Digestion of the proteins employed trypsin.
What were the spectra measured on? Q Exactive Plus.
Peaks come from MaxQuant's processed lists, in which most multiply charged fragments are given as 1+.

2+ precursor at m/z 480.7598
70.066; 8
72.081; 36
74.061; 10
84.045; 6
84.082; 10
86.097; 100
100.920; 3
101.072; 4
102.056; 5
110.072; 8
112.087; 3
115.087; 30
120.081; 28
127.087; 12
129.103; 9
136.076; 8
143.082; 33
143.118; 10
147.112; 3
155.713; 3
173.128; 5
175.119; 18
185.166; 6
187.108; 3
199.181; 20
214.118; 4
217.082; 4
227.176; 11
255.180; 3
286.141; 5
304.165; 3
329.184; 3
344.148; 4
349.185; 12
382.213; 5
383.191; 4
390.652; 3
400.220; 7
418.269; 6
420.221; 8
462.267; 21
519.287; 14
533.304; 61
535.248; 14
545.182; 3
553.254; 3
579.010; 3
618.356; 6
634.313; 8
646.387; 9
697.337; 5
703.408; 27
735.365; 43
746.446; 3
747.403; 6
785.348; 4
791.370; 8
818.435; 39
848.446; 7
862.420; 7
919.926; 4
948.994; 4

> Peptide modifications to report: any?
Nope.

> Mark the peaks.
175.119: y1 | 349.185: y3 | 462.267: y4 | 533.304: y5 | 646.387: y6 | 703.408: y7 | 818.435: y8 | 143.082: b2 | 115.087: a2 | 286.141: internal DGL | 86.097: L/I immonium | 112.087: R-NH3 immonium

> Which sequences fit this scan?
AADGLALSSR
P(correct): 99%

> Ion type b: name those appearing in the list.
b2.